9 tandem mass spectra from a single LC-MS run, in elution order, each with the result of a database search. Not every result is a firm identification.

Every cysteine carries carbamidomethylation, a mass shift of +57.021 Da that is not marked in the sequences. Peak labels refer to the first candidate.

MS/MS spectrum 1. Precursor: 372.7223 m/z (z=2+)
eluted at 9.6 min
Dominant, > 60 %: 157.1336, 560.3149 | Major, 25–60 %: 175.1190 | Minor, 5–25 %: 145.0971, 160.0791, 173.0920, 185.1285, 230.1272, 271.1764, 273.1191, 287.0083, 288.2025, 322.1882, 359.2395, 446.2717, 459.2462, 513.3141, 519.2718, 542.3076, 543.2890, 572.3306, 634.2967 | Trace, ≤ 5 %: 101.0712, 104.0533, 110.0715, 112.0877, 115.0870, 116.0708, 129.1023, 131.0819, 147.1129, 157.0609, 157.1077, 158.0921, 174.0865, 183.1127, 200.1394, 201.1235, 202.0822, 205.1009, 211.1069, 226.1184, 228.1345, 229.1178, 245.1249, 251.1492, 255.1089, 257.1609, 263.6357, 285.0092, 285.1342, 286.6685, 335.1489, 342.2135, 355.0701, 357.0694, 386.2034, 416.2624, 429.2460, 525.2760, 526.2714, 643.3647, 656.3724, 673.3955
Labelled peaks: 175.1190 (y1), 288.2025 (y2), 560.3149 (y5), 673.3955 (y6), 185.1285 (b2), 157.1077 (y1-H2O), 158.0921 (y1-NH3), 271.1764 (y2-NH3), 542.3076 (y5-H2O), 543.2890 (y5-NH3), 656.3724 (y6-NH3), 157.1336 (a2), 183.1127 (internal-IS-H2O), 201.1235 (internal-IS), 255.1089 (internal-SQG-H2O), 273.1191 (internal-SQG), 386.2034 (internal-ISQG), 101.0712 (Imm-Q), 112.0877 (Imm-R-NH3)
Proposed peptide: AISQGIR
Match confidence: 60%

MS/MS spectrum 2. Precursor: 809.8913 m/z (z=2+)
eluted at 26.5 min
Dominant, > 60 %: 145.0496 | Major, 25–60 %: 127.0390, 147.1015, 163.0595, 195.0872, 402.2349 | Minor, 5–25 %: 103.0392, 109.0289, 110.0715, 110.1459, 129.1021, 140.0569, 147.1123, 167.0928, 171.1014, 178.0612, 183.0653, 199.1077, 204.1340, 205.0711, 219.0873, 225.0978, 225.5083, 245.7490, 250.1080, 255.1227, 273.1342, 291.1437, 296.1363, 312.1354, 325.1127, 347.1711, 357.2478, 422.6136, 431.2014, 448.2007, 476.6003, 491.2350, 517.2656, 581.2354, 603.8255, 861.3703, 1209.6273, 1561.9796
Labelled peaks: 147.1123 (y1), 204.1340 (y2), 402.2349 (y4), 517.2656 (y5), 195.0872 (b2), 296.1363 (b3), 129.1021 (y1-H2O), 491.2350 (b6-H2O), 347.1711 (b8-H2O++), 167.0928 (a2), 110.0715 (Imm-H)
Proposed peptide: GHTGGVTTVEYDPTGK
Match confidence: 90%
PTMs: none
Bonds covered: 6 of 15
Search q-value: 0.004
Protein's organism: Chlamydomonas reinhardtii
Residues the ladder does not order: G1-H2, G4-Y11, P13-T14

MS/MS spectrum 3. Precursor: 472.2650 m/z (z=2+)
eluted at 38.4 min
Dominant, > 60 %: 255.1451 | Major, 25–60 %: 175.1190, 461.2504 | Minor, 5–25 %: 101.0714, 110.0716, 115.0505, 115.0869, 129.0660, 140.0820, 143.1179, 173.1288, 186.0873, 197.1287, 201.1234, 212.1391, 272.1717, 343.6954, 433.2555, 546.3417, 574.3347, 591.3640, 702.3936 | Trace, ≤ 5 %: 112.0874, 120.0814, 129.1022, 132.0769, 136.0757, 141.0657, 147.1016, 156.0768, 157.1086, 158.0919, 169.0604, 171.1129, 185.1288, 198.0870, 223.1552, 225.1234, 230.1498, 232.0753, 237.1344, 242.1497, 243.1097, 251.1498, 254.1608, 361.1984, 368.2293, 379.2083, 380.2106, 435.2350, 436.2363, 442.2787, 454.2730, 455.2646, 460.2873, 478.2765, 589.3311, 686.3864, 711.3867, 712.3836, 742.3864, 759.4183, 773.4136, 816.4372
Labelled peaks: 175.1190 (y1), 460.2873 (y4), 589.3311 (y5), 686.3864 (y6), 343.6954 (y6++), 773.4136 (y7), 171.1129 (b2), 157.1086 (y1-H2O), 158.0919 (y1-NH3), 442.2787 (y4-H2O), 143.1179 (a2), 230.1498 (a3), 112.0874 (Imm-R-NH3)
Proposed peptide: GLSPETLAR
Match confidence: 85%
PTMs: none
Bonds covered: 5 of 8
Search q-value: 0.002
Protein's organism: Chlamydomonas reinhardtii
Residues the ladder does not order: G1-L2, T6-A8

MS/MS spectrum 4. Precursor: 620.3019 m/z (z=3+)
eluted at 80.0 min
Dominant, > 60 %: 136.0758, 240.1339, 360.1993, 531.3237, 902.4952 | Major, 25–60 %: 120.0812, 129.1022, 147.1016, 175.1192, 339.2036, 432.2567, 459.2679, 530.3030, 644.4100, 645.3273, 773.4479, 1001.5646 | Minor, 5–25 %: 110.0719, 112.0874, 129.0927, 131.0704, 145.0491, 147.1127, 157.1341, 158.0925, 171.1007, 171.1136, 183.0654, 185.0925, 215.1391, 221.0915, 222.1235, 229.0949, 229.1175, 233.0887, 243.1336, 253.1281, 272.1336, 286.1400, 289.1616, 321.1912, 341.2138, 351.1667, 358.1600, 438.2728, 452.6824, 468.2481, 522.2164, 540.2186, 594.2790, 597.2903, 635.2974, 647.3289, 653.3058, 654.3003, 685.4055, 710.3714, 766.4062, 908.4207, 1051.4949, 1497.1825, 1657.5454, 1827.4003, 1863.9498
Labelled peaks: 175.1192 (y1), 289.1616 (y3), 360.1993 (y4), 459.2679 (y5), 530.3030 (y6), 645.3273 (y7), 185.0925 (b2), 540.2186 (b5), 653.3058 (b6), 1051.4949 (b12), 158.0925 (y1-NH3), 272.1336 (y3-NH3), 522.2164 (b5-H2O), 635.2974 (b6-H2O), 229.0949 (internal-GGGG), 286.1400 (internal-DAV), 110.0719 (Imm-H), 112.0874 (Imm-R-NH3), 136.0758 (Imm-Y)
Proposed peptide: SPMHSILGGGGGYDAVAGGR
Match confidence: 99%
PTMs: none
Bonds covered: 10 of 19
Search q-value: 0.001
Protein's organism: Chlamydomonas reinhardtii
Residues the ladder does not order: S1-P2, M3-S5, L7-G12

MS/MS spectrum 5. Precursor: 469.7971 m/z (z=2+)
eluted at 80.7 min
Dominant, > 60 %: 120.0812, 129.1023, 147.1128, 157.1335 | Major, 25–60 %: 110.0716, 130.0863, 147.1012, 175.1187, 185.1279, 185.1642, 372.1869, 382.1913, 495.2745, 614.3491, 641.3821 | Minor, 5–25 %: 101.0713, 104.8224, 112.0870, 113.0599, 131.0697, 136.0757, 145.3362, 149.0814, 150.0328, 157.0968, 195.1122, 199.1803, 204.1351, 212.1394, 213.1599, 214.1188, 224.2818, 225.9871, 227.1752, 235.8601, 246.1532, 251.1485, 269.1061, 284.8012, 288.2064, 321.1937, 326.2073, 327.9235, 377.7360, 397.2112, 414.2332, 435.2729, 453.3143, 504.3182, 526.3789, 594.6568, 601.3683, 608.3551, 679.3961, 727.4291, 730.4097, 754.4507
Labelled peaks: 147.1128 (y1), 504.3182 (y4), 641.3821 (y5), 321.1937 (y5++), 754.4507 (y6), 377.7360 (y6++), 185.1279 (b2), 435.2729 (b4), 679.3961 (b6), 129.1023 (y1-H2O), 130.0863 (y1-NH3), 157.1335 (a2), 382.1913 (internal-LHM), 495.2745 (internal-LLHM), 110.0716 (Imm-H)
Proposed peptide: ALLHMLLK
Match confidence: 80%

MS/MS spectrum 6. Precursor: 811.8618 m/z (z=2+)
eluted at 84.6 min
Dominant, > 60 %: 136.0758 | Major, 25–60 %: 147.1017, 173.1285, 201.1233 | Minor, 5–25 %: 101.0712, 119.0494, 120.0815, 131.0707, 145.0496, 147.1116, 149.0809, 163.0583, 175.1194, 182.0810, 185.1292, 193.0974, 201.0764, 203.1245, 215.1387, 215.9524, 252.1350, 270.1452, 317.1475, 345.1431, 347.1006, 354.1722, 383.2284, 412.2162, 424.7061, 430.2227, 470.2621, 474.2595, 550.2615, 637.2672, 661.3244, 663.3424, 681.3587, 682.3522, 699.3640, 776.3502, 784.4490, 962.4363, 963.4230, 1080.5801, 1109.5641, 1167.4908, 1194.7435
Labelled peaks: none made
Proposed peptide: not identified

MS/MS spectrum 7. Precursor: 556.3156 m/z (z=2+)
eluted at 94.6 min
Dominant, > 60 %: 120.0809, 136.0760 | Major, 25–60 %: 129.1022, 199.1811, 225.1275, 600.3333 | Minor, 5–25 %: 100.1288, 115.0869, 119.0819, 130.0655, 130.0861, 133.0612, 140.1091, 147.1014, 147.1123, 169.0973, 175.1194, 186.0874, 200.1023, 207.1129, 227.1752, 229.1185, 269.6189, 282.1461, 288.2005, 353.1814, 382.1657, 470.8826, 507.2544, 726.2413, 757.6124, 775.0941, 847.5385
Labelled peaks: none made
Proposed peptide: not identified

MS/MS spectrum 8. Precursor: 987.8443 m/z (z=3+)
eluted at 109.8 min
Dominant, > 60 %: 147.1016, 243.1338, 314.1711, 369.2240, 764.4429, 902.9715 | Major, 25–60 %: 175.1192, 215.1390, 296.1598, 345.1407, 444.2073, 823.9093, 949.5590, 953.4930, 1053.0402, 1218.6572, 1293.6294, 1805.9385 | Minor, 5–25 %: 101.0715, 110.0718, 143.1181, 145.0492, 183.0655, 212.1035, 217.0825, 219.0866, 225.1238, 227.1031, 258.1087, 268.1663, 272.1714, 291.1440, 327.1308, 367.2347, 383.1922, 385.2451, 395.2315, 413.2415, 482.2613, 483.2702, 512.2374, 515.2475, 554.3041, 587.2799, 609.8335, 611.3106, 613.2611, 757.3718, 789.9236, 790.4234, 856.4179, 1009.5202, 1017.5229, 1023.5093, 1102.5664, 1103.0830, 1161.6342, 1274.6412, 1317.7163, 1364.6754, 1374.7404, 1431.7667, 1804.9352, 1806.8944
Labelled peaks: none made
Proposed peptide: not identified

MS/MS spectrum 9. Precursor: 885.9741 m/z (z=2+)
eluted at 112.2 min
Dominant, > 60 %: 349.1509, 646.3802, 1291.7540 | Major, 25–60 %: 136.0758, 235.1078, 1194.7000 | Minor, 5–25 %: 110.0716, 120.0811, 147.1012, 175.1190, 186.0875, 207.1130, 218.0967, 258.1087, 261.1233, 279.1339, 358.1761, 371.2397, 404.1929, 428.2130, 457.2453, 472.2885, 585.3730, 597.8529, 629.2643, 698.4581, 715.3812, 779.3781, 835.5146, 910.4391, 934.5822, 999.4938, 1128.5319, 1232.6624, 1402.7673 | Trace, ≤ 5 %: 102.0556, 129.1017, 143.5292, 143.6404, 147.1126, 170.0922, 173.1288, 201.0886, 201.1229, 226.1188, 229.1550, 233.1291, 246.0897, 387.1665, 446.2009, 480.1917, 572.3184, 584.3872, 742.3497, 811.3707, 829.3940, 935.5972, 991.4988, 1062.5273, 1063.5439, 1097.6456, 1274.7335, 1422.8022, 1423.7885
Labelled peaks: 175.1190 (y1), 371.2397 (y3), 472.2885 (y4), 585.3730 (y5), 698.4581 (y6), 835.5146 (y7), 934.5822 (y8), 1097.6456 (y9), 1194.7000 (y10), 597.8529 (y10++), 1291.7540 (y11), 646.3802 (y11++), 1422.8022 (y12), 235.1078 (b2), 349.1509 (b3), 480.1917 (b4), 1274.7335 (y11-NH3), 207.1130 (a2), 186.0875 (internal-AN), 218.0967 (internal-NM-CO), 233.1291 (internal-PY-CO), 246.0897 (internal-NM), 261.1233 (internal-PY), 358.1761 (internal-PPY), 457.2453 (internal-PPYV), 110.0716 (Imm-H), 136.0758 (Imm-Y)
Proposed peptide: YANMPPYVHLLTPVR
Match confidence: 99%
PTMs: none
Bonds covered: 12 of 14
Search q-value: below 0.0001
Protein's organism: Chlamydomonas reinhardtii
Residues the ladder does not order: Y1-A2, P13-V14

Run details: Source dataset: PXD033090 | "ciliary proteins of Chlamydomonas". The biological source of the sample is Chlamydomonas reinhardtii. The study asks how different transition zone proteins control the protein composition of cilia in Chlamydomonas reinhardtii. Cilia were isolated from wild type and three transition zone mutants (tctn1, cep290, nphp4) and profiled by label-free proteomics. Experimental condition: strain: 21gr (CC-1690, mt+); genotype: wild type; material: cilia. Enzyme: trypsin. The spectra come from Q Exactive HF, and fragmentation was by HCD.